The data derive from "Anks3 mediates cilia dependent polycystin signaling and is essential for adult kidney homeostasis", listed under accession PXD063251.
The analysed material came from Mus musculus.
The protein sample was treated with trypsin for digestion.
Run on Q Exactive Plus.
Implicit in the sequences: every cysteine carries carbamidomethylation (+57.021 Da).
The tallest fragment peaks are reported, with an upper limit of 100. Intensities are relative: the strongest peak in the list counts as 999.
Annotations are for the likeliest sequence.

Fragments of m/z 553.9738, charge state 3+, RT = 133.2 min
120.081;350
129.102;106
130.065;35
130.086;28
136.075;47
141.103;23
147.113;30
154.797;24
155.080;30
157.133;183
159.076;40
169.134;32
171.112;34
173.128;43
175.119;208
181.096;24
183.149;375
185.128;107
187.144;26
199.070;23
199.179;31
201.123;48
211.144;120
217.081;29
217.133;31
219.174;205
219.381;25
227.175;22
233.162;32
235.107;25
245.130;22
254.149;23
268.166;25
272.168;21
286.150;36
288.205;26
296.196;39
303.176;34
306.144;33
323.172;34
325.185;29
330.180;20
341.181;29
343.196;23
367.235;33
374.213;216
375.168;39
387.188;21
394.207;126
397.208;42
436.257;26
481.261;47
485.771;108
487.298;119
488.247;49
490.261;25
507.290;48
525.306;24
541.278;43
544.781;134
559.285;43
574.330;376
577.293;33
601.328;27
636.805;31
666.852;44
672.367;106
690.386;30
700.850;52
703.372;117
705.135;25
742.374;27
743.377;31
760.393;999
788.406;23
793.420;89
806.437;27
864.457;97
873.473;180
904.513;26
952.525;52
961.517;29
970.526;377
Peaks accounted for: 175.119 [y1]; 303.176 [y2]; 374.213 [y3]; 487.298 [y4]; 574.330 [y5]; 703.372 [y6]; 760.393 [y7]; 873.473 [y8]; 970.526 [y9]; 485.771 [y9++]; 185.128 [b2]; 343.196 [b4]; 490.261 [b5]; 577.293 [b6]; 690.386 [b7]; 286.150 [y2-NH3]; 742.374 [y7-H2O]; 743.377 [y7-NH3]; 952.525 [y9-H2O]; 254.149 [b3-H2O]; 325.185 [b4-H2O]; 559.285 [b6-H2O]; 672.367 [b7-H2O]; 157.133 [a2]; 159.076 [int(AS)]; 171.112 [int(IG)]; 173.128 [int(SL-CO)]; 183.149 [int(LP-CO)]; 199.070 [int(ES-H2O)]; 201.123 [int(SL)]; 211.144 [int(LP)]; 217.081 [int(ES)]; 235.107 [int(FS)]; 268.166 [int(PIG)]; 306.144 [int(SAF)]; 387.188 [int(IGES)]; 397.208 [int(PIGE)]; 120.081 [immonium F]
Rank 1: LASAFSLPIGESLAQR
ID confidence: confident
Precursor error: +0.2 ppm
Explained intensity: 70%
Bonds covered: 13 of 15
Protein: Small ribosomal subunit protein mS39 (Ptcd3, Q14C51)
Position in protein: 633-648
Species: Mus musculus
Residues the ladder does not order: L1-A2, S3-A4